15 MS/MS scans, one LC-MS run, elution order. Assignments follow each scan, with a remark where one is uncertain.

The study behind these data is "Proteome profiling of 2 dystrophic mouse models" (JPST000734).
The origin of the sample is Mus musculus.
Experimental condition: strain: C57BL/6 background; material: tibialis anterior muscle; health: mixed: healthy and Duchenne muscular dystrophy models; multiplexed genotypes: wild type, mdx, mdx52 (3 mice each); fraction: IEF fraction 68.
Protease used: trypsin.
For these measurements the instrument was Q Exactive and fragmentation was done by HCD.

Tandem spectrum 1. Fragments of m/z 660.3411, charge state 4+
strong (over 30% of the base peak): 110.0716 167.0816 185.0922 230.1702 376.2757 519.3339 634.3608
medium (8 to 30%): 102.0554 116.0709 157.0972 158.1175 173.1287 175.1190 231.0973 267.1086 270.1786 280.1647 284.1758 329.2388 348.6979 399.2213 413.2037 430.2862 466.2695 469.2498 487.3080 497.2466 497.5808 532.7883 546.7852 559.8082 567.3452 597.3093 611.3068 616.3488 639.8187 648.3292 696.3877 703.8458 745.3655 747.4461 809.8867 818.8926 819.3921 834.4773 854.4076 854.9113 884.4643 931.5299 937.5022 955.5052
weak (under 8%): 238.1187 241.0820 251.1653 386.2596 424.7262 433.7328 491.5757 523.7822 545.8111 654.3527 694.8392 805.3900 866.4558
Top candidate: [TMT6plex]-VTHETSAHEGQTEAPSIDE[Methyl]K[TMT6plex] (prob. 0.90)
Formula: C106[13C]8H182N28[15N]2O41 | Share of listed intensity explained: 82% | Residues whose order the peaks leave open: T12-E13
Annotated peaks: y1 = 376.2757 | y2 = 519.3339 | y3 = 634.3608 | y4 = 747.4461 | y5 = 834.4773 | y6 = 931.5299 | y6 2+ = 466.2695 | y16 3+ = 648.3292 | b1 = 329.2388 | b2 = 430.2862 | b3 = 567.3452 | b3 2+ = 284.1758 | b4 = 696.3877 | b4 2+ = 348.6979 | b5 2+ = 399.2213 | b6 = 884.4643 | b7 = 955.5052 | b8 2+ = 546.7852 | b9 2+ = 611.3068 | b10 2+ = 639.8187 | b11 2+ = 703.8458 | b13 2+ = 818.8926 | b14 2+ = 854.4076 | y2-H2O 2+ = 251.1653 | y3-H2O = 616.3488 | b6-H2O = 866.4558 | b6-H2O 2+ = 433.7328 | b7-H2O = 937.5022 | b7-H2O 2+ = 469.2498 | b11-H2O 2+ = 694.8392 | b12-H2O 2+ = 745.3655 | b13-H2O 2+ = 809.8867 | int PS-CO = 157.0972 | int PS-H2O = 167.0816 | int PS = 185.0922 | int ET = 231.0973 | int HE = 267.1086 | int PSID = 413.2037 | E immonium = 102.0554 | H immonium = 110.0716 | whole tag = 230.1702 | b13 2+ isotope = 819.3921 | b14 2+ isotope = 854.9113

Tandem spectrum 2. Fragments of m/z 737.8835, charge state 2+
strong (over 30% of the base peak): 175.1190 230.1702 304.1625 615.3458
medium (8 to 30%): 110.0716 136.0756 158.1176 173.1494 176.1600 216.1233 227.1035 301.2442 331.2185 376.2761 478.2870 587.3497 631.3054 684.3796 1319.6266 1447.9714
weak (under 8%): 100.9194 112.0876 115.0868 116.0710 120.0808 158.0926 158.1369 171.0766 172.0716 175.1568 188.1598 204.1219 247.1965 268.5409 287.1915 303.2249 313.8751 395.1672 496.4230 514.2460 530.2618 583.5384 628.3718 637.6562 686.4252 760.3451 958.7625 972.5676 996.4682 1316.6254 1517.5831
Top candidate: [TMT6plex]-TFHVETPEER isolated at M+1 (prob. 0.99)
Formula: C62[13C]4H101N16[15N]O21 | Share of listed intensity explained: 55% | Residues whose order the peaks leave open: P7-E8
Annotated peaks: y1 = 175.1190 | y2 = 304.1625 | y4 = 530.2618 | y5 = 631.3054 | y6 = 760.3451 | y8 = 996.4682 | b1 = 331.2185 | b2 = 478.2870 | b3 = 615.3458 | y1-NH3 = 158.0926 | a1 = 303.2249 | a3 = 587.3497 | H immonium = 110.0716 | R-NH3 immonium = 112.0876 | F immonium = 120.0808 | whole tag = 230.1702

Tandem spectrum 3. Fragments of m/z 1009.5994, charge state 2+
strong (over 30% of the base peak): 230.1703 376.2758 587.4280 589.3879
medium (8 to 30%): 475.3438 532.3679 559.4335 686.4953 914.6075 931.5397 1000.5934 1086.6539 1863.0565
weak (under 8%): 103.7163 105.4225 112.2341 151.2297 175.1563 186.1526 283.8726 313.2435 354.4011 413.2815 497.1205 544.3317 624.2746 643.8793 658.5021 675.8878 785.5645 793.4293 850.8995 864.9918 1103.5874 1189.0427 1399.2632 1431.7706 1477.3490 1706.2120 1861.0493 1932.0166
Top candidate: [TMT6plex]-K[TMT6plex]VVEGDVNEGGVK[TMT6plex] isolated at M+1 (prob. 0.99)
Formula: C80[13C]12H156N19[15N]3O27 | Share of listed intensity explained: 76% | Residues whose order the peaks leave open: G5-D6, V7-E9
Annotated peaks: y1 = 376.2758 | y2 = 475.3438 | y3 = 532.3679 | y4 = 589.3879 | y7 = 931.5397 | y9 = 1103.5874 | b1 = 587.4280 | b2 = 686.4953 | b3 = 785.5645 | b4 = 914.6075 | b6 = 1086.6539 | a1 = 559.4335 | a2 = 658.5021 | parent-NH3 2+ = 1000.5934 | whole tag = 230.1703

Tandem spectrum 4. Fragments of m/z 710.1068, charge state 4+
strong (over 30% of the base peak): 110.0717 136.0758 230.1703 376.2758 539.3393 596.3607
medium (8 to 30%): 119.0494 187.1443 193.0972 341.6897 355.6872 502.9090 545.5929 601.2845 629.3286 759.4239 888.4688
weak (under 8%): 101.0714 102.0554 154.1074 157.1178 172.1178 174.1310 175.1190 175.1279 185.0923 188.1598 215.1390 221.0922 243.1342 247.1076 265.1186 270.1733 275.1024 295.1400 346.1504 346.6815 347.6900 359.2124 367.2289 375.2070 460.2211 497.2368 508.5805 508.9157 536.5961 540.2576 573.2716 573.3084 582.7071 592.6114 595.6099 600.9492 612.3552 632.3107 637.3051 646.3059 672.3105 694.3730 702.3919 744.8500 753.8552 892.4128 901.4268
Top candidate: [TMT6plex]-EP[Oxidation]THVEESHSQQTTLEYGYK[TMT6plex] (prob. 0.60); alternatively [TMT6plex]-EPTHVEESH[Oxidation]SQQTTLEYGYK[TMT6plex] (prob. 0.05)
The fragments leave the site open.
Annotated peaks for the leading candidate: y1 = 376.2758 | y2 = 539.3393 | y2 2+ = 270.1733 | y3 = 596.3607 | y4 = 759.4239 | y5 = 888.4688 | b1 = 359.2124 | b3 = 573.3084 | b4 2+ = 355.6872 | b9 2+ = 646.3059 | b10 3+ = 460.2211 | b11 2+ = 753.8552 | b11 3+ = 502.9090 | b12 3+ = 545.5929 | b4-H2O 2+ = 346.6815 | b9-H2O 2+ = 637.3051 | b11-H2O 2+ = 744.8500 | int TL-CO = 187.1443 | int YG-CO = 193.0972 | int TL = 215.1390 | int YG = 221.0922 | int LE = 243.1342 | Q immonium = 101.0714 | E immonium = 102.0554 | H immonium = 110.0717 | Y immonium = 136.0758 | whole tag = 230.1703

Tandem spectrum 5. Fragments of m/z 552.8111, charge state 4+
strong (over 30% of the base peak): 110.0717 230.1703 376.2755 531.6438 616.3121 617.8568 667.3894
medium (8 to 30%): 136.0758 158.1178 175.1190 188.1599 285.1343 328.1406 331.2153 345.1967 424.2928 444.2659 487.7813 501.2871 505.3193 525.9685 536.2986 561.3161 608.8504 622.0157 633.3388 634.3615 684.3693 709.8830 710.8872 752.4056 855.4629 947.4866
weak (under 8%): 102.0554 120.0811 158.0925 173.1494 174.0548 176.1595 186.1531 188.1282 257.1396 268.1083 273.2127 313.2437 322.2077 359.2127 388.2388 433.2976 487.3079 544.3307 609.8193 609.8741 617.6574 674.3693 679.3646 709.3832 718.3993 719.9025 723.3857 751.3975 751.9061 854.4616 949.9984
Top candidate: [TMT6plex]-DVGDW[Dioxidation]RK[TMT6plex]NIEEK[TMT6plex] (prob. 0.85)
Formula: C88[13C]12H161N22[15N]3O30 | Share of listed intensity explained: 41% | Residues whose order the peaks leave open: W5-R6, N8-I9
Annotated peaks: y1 = 376.2755 | y2 = 505.3193 | y3 = 634.3615 | y6 2+ = 609.8741 | y8 3+ = 531.6438 | y11 3+ = 622.0157 | b1 = 345.1967 | b2 = 444.2659 | b3 = 501.2871 | b4 = 616.3121 | b7 2+ = 674.3693 | y2-H2O = 487.3079 | E immonium = 102.0554 | whole tag = 230.1703

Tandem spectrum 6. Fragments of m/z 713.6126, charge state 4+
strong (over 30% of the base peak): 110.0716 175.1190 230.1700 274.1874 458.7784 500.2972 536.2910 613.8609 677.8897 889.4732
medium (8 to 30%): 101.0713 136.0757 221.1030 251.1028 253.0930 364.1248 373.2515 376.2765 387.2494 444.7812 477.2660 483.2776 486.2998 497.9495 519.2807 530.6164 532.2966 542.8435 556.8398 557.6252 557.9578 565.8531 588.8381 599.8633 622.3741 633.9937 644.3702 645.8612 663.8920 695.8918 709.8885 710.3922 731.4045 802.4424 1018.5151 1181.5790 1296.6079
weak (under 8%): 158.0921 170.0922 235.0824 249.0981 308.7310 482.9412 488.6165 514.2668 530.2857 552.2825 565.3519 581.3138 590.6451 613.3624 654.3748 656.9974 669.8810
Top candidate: [TMT6plex]-GK[TMT6plex]EE[Methyl]M[Oxidation]LNQHDYESASLQEVR (prob. 0.85); alternatively [TMT6plex]-GK[TMT6plex]E[Methyl]EM[Oxidation]LNQHDYESASLQEVR (prob. 0.05)
The fragments leave the site open.
Formula: C115[13C]8H197N31[15N]2O42S | Share of listed intensity explained: 53% | Residues whose order the peaks leave open: G1-E3, L16-E18
Annotated peaks for the leading candidate: y1 = 175.1190 | y2 = 274.1874 | y5 = 644.3702 | y6 = 731.4045 | y7 = 802.4424 | y8 = 889.4732 | y9 = 1018.5151 | y10 = 1181.5790 | y11 = 1296.6079 | b3 2+ = 387.2494 | b4 2+ = 458.7784 | b5 2+ = 532.2966 | b6 2+ = 588.8381 | b7 2+ = 645.8612 | b8 2+ = 709.8885 | b9 3+ = 519.2807 | b10 3+ = 557.6252 | y1-NH3 = 158.0921 | y4-NH3 = 514.2668 | int HD = 253.0930 | Q immonium = 101.0713 | H immonium = 110.0716 | Y immonium = 136.0757 | whole tag = 230.1700 | b10 3+ isotope = 557.9578 | b8 2+ isotope = 710.3922

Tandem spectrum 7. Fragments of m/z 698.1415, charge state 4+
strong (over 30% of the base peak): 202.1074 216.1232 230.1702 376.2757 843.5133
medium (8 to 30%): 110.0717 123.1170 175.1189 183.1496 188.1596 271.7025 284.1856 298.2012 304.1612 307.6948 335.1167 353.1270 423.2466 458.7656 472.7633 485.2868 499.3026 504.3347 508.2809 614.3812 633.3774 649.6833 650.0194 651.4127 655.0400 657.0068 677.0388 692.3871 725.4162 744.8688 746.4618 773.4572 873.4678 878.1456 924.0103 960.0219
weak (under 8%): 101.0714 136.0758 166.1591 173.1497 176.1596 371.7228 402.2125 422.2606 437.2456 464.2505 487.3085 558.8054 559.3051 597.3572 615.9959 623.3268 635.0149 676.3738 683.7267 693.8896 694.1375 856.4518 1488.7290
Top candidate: [TMT6plex]-IRDQMAATEQDK[TMT6plex]TPLQ[Deamidated]QK[TMT6plex] (prob. 0.98)
Formula: C111[13C]12H208N29[15N]3O38S | Share of listed intensity explained: 51% | Residues whose order the peaks leave open: I1-D3, Q10-D11
Annotated peaks: y1 = 376.2757 | y2 = 504.3347 | y3 = 633.3774 | y4 = 746.4618 | y5 = 843.5133 | y5 2+ = 422.2606 | y7 2+ = 651.4127 | b3 = 614.3812 | b3 2+ = 307.6948 | b4 2+ = 371.7228 | b5 2+ = 437.2456 | b6 2+ = 472.7633 | b7 2+ = 508.2809 | b8 2+ = 558.8054 | b9 2+ = 623.3268 | b11 = 1488.7290 | b11 2+ = 744.8688 | b12 3+ = 615.9959 | b13 3+ = 649.6833 | y2-NH3 = 487.3085 | b3-NH3 = 597.3572 | b4-NH3 = 725.4162 | b5-NH3 = 856.4518 | b6-NH3 2+ = 464.2505 | parent-NH3 4+ = 693.8896 | Q immonium = 101.0714 | whole tag = 230.1702 | b8 2+ isotope = 559.3051 | b13 3+ isotope = 650.0194 | parent-NH3 4+ isotope = 694.1375

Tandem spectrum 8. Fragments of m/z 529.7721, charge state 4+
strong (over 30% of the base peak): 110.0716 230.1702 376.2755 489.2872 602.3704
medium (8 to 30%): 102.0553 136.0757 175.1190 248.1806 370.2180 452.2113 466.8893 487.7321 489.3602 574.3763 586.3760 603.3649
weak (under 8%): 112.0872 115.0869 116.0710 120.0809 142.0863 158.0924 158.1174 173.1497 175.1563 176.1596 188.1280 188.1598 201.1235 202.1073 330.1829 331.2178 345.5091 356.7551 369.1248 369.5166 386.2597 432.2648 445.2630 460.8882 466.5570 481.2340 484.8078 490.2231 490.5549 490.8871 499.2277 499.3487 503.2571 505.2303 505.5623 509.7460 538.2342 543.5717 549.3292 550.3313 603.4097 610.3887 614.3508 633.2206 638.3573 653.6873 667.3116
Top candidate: [TMT6plex]-TTGLHVTEYEDNLK[TMT6plex] with a calcium ion in place of two protons (+37.947 Da) (unlocalised) (prob. 0.90)
Annotated peaks: y1 = 376.2755 | y2 = 489.3602 | b1 = 331.2178 | b2 = 432.2648 | b3 = 489.2872 | b4 = 602.3704 | b5 2+ = 370.2180 | y3-NH3 = 586.3760 | a4 = 574.3763 | int VT = 201.1235 | E immonium = 102.0553 | H immonium = 110.0716 | Y immonium = 136.0757 | whole tag = 230.1702

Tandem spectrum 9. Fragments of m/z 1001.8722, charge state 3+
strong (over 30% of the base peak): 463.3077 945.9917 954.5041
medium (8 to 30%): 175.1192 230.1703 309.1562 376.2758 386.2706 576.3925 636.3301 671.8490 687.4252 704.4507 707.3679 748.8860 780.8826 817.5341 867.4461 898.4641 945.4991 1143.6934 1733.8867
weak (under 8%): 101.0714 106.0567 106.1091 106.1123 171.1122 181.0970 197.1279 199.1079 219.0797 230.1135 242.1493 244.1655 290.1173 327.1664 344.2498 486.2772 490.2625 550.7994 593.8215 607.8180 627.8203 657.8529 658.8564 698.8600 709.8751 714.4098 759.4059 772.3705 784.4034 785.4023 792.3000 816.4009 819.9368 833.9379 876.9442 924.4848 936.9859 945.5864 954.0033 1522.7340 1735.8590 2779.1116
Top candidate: [TMT6plex]-RQAEGLSENGAAM[Oxidation]AVEPTQIQLSK[TMT6plex] isolated at M+1 (prob. 0.99)
Formula: C121[13C]8H218N34[15N]2O43S | Share of listed intensity explained: 49% | Residues whose order the peaks leave open: Q2-E4, G5-S7, V15-E16, P17-T18
Annotated peaks: y1 = 376.2758 | y2 = 463.3077 | y3 = 576.3925 | y4 = 704.4507 | y5 = 817.5341 | y6 = 945.5864 | y8 = 1143.6934 | b1 = 386.2706 | b4 = 714.4098 | b7 2+ = 486.2772 | b8 2+ = 550.7994 | b9 2+ = 607.8180 | b10 2+ = 636.3301 | b11 2+ = 671.8490 | b12 2+ = 707.3679 | b13 2+ = 780.8826 | b14 2+ = 816.4009 | y4-NH3 = 687.4252 | b10-NH3 2+ = 627.8203 | b12-NH3 2+ = 698.8600 | b13-NH3 2+ = 772.3705 | int GL = 171.1122 | int PT-H2O = 181.0970 | int PT = 199.1079 | int AM[Oxidation] = 219.0797 | int TQ = 230.1135 | int QI = 242.1493 | int AAM[Oxidation] = 290.1173 | int PTQ-H2O = 309.1562 | int PTQ = 327.1664 | Q immonium = 101.0714 | whole tag = 230.1703

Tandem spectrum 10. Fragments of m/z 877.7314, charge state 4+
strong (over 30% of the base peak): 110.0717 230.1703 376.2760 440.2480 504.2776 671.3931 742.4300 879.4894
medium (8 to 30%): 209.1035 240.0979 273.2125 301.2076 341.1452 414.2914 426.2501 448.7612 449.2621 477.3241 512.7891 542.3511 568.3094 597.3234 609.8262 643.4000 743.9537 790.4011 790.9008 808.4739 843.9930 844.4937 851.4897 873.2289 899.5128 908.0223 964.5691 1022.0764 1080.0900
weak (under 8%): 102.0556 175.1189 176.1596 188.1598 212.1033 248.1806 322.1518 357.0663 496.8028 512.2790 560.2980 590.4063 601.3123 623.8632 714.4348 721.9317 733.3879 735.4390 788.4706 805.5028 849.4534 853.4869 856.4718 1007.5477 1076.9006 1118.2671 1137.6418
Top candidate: [TMT6plex]-ALQEAHQQTLDDLQAEED[Dehydrated]K[TMT6plex]VNTLTK[TMT6plex] (prob. 0.55); alternatively [TMT6plex]-ALQEAHQQT[Dehydrated]LDDLQAEEDK[TMT6plex]VNTLTK[TMT6plex] (prob. 0.10); alternatively [TMT6plex]-ALQEAHQQTLDDLQAE[Dehydrated]EDK[TMT6plex]VNTLTK[TMT6plex] (prob. 0.05); alternatively [TMT6plex]-ALQEAHQQTLDDLQAEE[Dehydrated]DK[TMT6plex]VNTLTK[TMT6plex] (prob. 0.05)
The fragments leave the site open.
Annotated peaks for the leading candidate: y1 = 376.2760 | y2 = 477.3241 | y3 = 590.4063 | y5 = 805.5028 | y11 2+ = 844.4937 | y15 2+ = 1080.0900 | b1 = 301.2076 | b2 = 414.2914 | b3 = 542.3511 | b4 = 671.3931 | b5 = 742.4300 | b6 = 879.4894 | b6 2+ = 440.2480 | b7 = 1007.5477 | b7 2+ = 504.2776 | b8 2+ = 568.3094 | b12 2+ = 790.4011 | y5-NH3 = 788.4706 | y9-H2O 2+ = 735.4390 | y12-H2O 2+ = 899.5128 | b9-H2O 2+ = 609.8262 | a1 = 273.2125 | a4 = 643.4000 | a5 = 714.4348 | a6 = 851.4897 | parent-H2O 4+ = 873.2289 | int AH = 209.1035 | E immonium = 102.0556 | H immonium = 110.0717 | whole tag = 230.1703 | b12 2+ isotope = 790.9008

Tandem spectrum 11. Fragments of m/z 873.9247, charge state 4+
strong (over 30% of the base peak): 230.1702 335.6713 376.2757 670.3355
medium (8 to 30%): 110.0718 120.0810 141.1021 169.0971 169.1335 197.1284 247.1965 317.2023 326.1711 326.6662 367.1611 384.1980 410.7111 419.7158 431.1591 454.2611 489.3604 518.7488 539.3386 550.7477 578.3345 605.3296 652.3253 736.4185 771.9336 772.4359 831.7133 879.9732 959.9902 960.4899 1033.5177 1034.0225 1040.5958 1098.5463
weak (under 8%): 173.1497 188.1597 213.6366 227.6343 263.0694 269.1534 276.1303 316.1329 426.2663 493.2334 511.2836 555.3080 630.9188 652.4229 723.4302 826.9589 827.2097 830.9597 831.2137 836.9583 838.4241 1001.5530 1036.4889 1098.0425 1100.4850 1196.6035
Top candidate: [TMT6plex]-SHTDPAM[Oxidation]DPVEFC[Carbamidomethyl]SEAFQRPYQYLK[TMT6plex] isolated at M+2 (prob. 0.99)
Formula: C150[13C]8H234N36[15N]2O47S2 | Share of listed intensity explained: 81% | Residues whose order the peaks leave open: P9-V10, S14-E15, F17-R19, P20-Q22
Annotated peaks: y1 = 376.2757 | y2 = 489.3604 | y3 = 652.4229 | y6 = 1040.5958 | y9 2+ = 736.4185 | y10 2+ = 771.9336 | y12 2+ = 879.9732 | y13 2+ = 959.9902 | y14 2+ = 1033.5177 | y15 2+ = 1098.0425 | b1 = 317.2023 | b2 = 454.2611 | b2 2+ = 227.6343 | b3 = 555.3080 | b4 = 670.3355 | b4 2+ = 335.6713 | b5 2+ = 384.1980 | b6 = 838.4241 | b6 2+ = 419.7158 | b7 2+ = 493.2334 | b8 = 1100.4850 | b8 2+ = 550.7477 | b3-H2O 2+ = 269.1534 | b4-H2O = 652.3253 | b4-H2O 2+ = 326.6662 | b6-H2O 2+ = 410.7111 | b8-CH4SO = 1036.4889 | a2 = 426.2663 | int PA-CO = 141.1021 | int PA = 169.0971 | int PV-CO = 169.1335 | int PV = 197.1284 | int M[Oxidation]D = 263.0694 | int PAM[Oxidation] = 316.1329 | int PVE = 326.1711 | int DPAM[Oxidation] = 431.1591 | H immonium = 110.0718 | F immonium = 120.0810 | whole tag = 230.1702 | y10 2+ isotope = 772.4359 | y13 2+ isotope = 960.4899 | y14 2+ isotope = 1034.0225 | y15 2+ isotope = 1098.5463

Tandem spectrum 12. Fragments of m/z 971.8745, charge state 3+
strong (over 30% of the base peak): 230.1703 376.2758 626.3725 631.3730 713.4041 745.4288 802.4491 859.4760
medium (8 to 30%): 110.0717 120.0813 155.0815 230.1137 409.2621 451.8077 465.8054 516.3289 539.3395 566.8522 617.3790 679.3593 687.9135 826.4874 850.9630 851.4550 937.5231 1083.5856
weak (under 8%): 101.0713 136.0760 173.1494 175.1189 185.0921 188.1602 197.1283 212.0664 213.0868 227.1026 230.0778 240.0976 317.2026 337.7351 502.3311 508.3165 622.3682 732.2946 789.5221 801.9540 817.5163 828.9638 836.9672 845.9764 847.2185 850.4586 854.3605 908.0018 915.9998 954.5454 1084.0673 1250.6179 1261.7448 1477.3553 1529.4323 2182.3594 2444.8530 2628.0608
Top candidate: [TMT6plex]-SK[TMT6plex]E[Methyl]LTTEIDNNIEQISSYK[TMT6plex] (prob. 0.90)
Formula: C119[13C]12H216N27[15N]3O43 | Share of listed intensity explained: 71% | Residues whose order the peaks leave open: none
Annotated peaks: y1 = 376.2758 | y2 = 539.3395 | y3 = 626.3725 | y4 = 713.4041 | y5 = 826.4874 | y6 = 954.5454 | y7 = 1083.5856 | b1 = 317.2026 | b2 2+ = 337.7351 | b3 = 817.5163 | b3 2+ = 409.2621 | b4 2+ = 465.8054 | b5 2+ = 516.3289 | b6 2+ = 566.8522 | b7 = 1261.7448 | b7 2+ = 631.3730 | b8 2+ = 687.9135 | b9 2+ = 745.4288 | b10 2+ = 802.4491 | b11 2+ = 859.4760 | y6-NH3 = 937.5231 | b7-H2O 2+ = 622.3682 | b11-H2O 2+ = 850.4586 | b11-NH3 2+ = 850.9630 | a3 = 789.5221 | int DN = 230.0778 | Q immonium = 101.0713 | Y immonium = 136.0760 | whole tag = 230.1703

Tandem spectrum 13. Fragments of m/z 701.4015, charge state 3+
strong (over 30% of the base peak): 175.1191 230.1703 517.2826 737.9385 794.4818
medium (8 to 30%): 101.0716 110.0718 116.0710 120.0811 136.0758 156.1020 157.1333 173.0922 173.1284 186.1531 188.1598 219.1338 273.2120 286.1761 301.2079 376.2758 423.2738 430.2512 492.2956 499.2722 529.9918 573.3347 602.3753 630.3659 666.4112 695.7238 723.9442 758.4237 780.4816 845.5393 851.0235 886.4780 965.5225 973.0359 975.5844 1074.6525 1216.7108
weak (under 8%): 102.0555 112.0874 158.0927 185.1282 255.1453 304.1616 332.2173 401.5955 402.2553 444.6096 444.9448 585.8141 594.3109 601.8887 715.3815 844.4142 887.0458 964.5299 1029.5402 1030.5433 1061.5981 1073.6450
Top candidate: [TMT6plex]-AESLQQE[Methyl]VEALK[TMT6plex]ER (prob. 0.90)
Formula: C85[13C]8H158N22[15N]2O30 | Share of listed intensity explained: 44% | Residues whose order the peaks leave open: V8-E9, A10-K12
Annotated peaks: y1 = 175.1191 | y2 = 304.1616 | y5 = 845.5393 | y5 2+ = 423.2738 | y7 = 1073.6450 | y8 = 1216.7108 | b1 = 301.2079 | b2 = 430.2512 | b3 = 517.2826 | b4 = 630.3659 | b5 = 758.4237 | b6 = 886.4780 | b7 = 1029.5402 | y1-NH3 = 158.0927 | b3-H2O = 499.2722 | a1 = 273.2120 | a2 = 402.2553 | a4 = 602.3753 | parent-NH3 3+ = 695.7238 | Q immonium = 101.0716 | E immonium = 102.0555 | R-NH3 immonium = 112.0874 | whole tag = 230.1703 | b7 isotope = 1030.5433

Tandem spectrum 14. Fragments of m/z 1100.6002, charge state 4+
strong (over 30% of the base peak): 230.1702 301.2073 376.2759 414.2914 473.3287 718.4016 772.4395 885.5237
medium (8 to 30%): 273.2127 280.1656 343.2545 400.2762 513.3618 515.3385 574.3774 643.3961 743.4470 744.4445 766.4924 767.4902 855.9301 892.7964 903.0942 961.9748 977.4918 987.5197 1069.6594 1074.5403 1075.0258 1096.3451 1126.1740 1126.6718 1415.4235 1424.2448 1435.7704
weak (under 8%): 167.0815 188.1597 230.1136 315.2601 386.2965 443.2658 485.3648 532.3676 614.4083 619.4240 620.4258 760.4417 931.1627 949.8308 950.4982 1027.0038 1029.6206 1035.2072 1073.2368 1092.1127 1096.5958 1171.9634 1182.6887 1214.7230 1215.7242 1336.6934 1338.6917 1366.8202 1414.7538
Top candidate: [TMT6plex]-AITQELPSLLGSIGLGK[TMT6plex]NPGAPN[Deamidated]C[Carbamidomethyl]DK[TMT6plex]TGC[Carbamidomethyl]GETPK[TMT6plex] isolated at M+1 (prob. 0.85)
Formula: C179[13C]16H325N45[15N]4O60S2 | Share of listed intensity explained: 66% | Residues whose order the peaks leave open: P7-L9, G11-L15, G16-N18, P19-A21, P22-N23, C24-D25, K26-T27, G28-C29, G30-E31
Annotated peaks: y1 = 376.2759 | y2 = 473.3287 | y3 = 574.3774 | y5 = 760.4417 | y7 = 977.4918 | y9 2+ = 718.4016 | y11 2+ = 855.9301 | y13 2+ = 961.9748 | y19 2+ = 1338.6917 | y19 3+ = 892.7964 | y24 3+ = 1035.2072 | y28 3+ = 1171.9634 | b1 = 301.2073 | b2 = 414.2914 | b3 = 515.3385 | b4 = 643.3961 | b5 = 772.4395 | b6 = 885.5237 | b9 = 1182.6887 | b18 2+ = 1126.1740 | a1 = 273.2127 | a2 = 386.2965 | a5 = 744.4445 | int TQ = 230.1136 | whole tag = 230.1702 | b18 2+ isotope = 1126.6718

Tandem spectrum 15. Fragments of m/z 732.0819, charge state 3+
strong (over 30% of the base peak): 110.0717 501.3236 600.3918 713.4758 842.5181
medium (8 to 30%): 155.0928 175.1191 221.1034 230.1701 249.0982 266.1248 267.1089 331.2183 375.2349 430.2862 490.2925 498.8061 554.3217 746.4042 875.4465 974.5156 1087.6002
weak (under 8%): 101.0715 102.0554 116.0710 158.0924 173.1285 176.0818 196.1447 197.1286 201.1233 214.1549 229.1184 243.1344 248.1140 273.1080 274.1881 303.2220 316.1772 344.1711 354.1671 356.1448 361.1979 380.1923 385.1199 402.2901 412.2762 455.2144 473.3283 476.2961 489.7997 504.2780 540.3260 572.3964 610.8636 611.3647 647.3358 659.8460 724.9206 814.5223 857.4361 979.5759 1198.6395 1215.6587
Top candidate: [TMT6plex]-TVAVLEHQLVEVE[Methyl]ETVR (prob. 0.85)
Formula: C94[13C]4H165N24[15N]O31 | Share of listed intensity explained: 87% | Residues whose order the peaks leave open: none
Annotated peaks: y1 = 175.1191 | y2 = 274.1881 | y3 = 375.2349 | y4 = 504.2780 | y5 = 647.3358 | y6 = 746.4042 | y7 = 875.4465 | y8 = 974.5156 | y9 = 1087.6002 | y10 = 1215.6587 | b1 = 331.2183 | b2 = 430.2862 | b3 = 501.3236 | b4 = 600.3918 | b5 = 713.4758 | b6 = 842.5181 | b7 = 979.5759 | b7 2+ = 490.2925 | b8 2+ = 554.3217 | b9 2+ = 610.8636 | b11 2+ = 724.9206 | y1-NH3 = 158.0924 | y7-H2O = 857.4361 | y10-NH3 = 1198.6395 | b2-H2O = 412.2762 | a1 = 303.2220 | a2 = 402.2901 | a3 = 473.3283 | a4 = 572.3964 | a6 = 814.5223 | int TV-CO = 173.1285 | int TV = 201.1233 | int VE = 229.1184 | int LE = 243.1344 | int EH-H2O = 249.0982 | int HQ = 266.1248 | int EH = 267.1089 | int E[Methyl]E = 273.1080 | int LEH = 380.1923 | Q immonium = 101.0715 | E immonium = 102.0554 | H immonium = 110.0717 | whole tag = 230.1701 | b9 2+ isotope = 611.3647